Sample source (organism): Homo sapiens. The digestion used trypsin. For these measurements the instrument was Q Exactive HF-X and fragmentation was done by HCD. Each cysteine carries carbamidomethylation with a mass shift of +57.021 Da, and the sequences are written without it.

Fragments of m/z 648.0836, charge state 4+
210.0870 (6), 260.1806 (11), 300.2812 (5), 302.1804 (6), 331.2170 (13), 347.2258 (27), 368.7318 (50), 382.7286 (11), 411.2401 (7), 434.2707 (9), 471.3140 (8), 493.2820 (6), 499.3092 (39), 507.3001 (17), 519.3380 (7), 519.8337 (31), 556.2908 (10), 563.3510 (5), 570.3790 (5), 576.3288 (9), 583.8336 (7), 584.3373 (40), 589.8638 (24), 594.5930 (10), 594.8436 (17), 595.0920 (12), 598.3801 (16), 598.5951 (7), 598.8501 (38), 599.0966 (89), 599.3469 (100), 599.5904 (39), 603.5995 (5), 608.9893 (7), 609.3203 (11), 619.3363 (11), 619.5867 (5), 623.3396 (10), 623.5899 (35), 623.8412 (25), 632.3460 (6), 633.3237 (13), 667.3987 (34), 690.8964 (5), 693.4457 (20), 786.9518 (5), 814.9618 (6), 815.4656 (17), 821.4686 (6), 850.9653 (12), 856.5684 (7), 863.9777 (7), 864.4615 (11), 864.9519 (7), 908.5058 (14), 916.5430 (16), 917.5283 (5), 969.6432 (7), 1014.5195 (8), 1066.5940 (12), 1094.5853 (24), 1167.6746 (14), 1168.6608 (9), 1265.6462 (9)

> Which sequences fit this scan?
R[Label:13C(6)]PAPAVS[Phospho]PGSWK[Label:2H(4)]PGPPGS[Phospho]PR[Label:13C(6)]PWK[Label:2H(4)]
ID confidence: 99%

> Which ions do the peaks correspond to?
434.2707 y3, 693.4457 y5, 347.2258 y5++, 1014.5195 y8, 556.2908 y9++, 1265.6462 y11, 633.3237 y11++, 864.4615 y15++, 608.9893 y16+++, 260.1806 b2, 331.2170 b3, 499.3092 b5, 598.3801 b6, 916.5430 y8-H3PO4, 507.3001 y9-H3PO4++, 1167.6746 y11-H3PO4, 584.3373 y11-H3PO4++, 786.9518 y14-H3PO4++, 815.4656 y15-H3PO4++, 411.2401 b4-NH3, 667.3987 b7-H3PO4, 382.7286 b8-H3PO4++, 821.4686 b9-H3PO4, 908.5058 b10-H3PO4, 1094.5853 b11-H3PO4, 690.8964 b14-H3PO4++, 471.3140 a5, 570.3790 a6, 623.5899 prec-H3PO4++++, 609.3203 y16+++ 13C, 623.8412 prec-H3PO4++++ 13C

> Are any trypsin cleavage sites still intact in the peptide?
Missed cleavages: none.

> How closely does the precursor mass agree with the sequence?
The m/z calculates to 648.0847, so the error is -1.7 ppm.